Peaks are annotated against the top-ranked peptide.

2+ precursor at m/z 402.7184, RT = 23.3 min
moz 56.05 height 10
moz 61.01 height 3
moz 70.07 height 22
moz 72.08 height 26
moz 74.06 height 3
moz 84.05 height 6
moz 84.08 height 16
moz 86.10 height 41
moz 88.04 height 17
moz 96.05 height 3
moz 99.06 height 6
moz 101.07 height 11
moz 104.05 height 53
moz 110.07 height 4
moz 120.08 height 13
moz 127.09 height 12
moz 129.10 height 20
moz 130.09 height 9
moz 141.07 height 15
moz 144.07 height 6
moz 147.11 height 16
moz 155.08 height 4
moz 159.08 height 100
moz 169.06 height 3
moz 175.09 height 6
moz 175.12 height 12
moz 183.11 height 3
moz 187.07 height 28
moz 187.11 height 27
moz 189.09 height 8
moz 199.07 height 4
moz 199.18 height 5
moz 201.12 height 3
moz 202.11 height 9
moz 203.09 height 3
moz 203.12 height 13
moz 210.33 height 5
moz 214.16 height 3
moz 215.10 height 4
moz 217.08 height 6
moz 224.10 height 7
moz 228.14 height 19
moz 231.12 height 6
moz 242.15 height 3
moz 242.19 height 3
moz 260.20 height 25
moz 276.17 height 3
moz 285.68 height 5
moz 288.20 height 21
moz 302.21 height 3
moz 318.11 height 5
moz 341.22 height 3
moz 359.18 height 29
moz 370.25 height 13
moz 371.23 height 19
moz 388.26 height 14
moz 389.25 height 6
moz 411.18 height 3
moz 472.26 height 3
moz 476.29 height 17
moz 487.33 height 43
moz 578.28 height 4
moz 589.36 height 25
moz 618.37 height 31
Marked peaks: 72.08 V immonium | 84.05 Q-NH3 immonium | 84.08 K-NH3 immonium | 86.10 L/I immonium | 88.04 a_1 | 101.07 Q immonium | 104.05 M immonium | 129.10 y_1-H2O | 130.09 y_1-NH3 | 147.11 y_1 | 159.08 a_2 | 169.06 b_2-H2O | 175.09 AM-CO internal | 187.07 b_2 | 203.09 AM internal | 203.12 MV-CO internal | 214.16 QL-CO internal | 228.14 VQ internal | 231.12 MV internal | 242.15 QL internal | 242.19 y_2-H2O | 260.20 y_2 | 318.11 b_3 | 341.22 VQL internal | 359.18 MVQ internal | 370.25 y_3-H2O | 371.23 y_3-NH3 | 388.26 y_3 | 472.26 MVQL internal | 487.33 y_4 | 618.37 y_5
Ranked matches:
* DAMVQLK - very strong
Modified residues: none | Chemical formula: C34H61N9O11S | Monoisotopic mass: 803.4211 Da | Backbone bonds with an ion: 5 of 6 | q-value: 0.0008 | Order not shown by the fragments: D1-A2

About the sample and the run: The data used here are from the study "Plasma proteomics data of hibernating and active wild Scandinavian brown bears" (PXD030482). Sample origin: Ursus arctos arctos. Sample conditions: material: blood plasma (EDTA); extract: 50K MWCO filter permeate. Proteins were proteolysed with trypsin. How were the spectra acquired? On Q Exactive HF, using HCD.